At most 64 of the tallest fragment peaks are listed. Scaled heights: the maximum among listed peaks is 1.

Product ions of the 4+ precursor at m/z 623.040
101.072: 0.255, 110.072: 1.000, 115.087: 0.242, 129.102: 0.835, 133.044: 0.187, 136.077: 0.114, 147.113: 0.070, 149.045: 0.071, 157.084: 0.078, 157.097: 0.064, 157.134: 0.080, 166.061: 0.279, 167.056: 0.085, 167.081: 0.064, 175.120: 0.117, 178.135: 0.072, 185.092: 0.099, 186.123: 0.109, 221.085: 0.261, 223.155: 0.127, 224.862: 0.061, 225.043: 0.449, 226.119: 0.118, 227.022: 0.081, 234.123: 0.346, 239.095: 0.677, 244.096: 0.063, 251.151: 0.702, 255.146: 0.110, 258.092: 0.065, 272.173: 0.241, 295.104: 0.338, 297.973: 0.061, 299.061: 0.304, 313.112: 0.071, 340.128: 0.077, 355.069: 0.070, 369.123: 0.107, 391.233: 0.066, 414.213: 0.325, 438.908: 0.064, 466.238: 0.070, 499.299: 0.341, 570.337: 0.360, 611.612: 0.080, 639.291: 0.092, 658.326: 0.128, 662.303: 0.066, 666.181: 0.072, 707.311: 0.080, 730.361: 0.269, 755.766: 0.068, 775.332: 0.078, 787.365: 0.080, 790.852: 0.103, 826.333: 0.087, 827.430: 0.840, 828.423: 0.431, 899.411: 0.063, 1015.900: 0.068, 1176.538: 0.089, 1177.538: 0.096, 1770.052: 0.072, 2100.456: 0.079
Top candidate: LHGDC(cam)QDLQKQHSDPC(cam)ALNPR - 90%
Modified residues: carbamidomethylation on C5 and carbamidomethylation on C16
Formula: C101H161N35O35S2
Intensity explained: 42%
Cleavages seen: 8 of 20
Neutral mass: 2488.131 Da
Stretches of unproven order: L1-H2, G3-Q11, H12-D14, L18-N19
Labelled peaks: 101.072 immonium Q, 110.072 immonium H, 133.044 immonium C(cam), 175.120 y1, 223.155 a2, 251.151 b2, 255.146 y2-NH3, 272.173 y2, 340.128 internal HSD, 414.213 y7²⁺, 499.299 y4, 570.337 y5, 639.291 y11-NH3²⁺, 662.303 b11²⁺, 730.361 y6, 827.430 y7, 1177.538 b10-H2O

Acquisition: Organism of origin: Homo sapiens. Digestion: trypsin. The fragmentation method was HCD.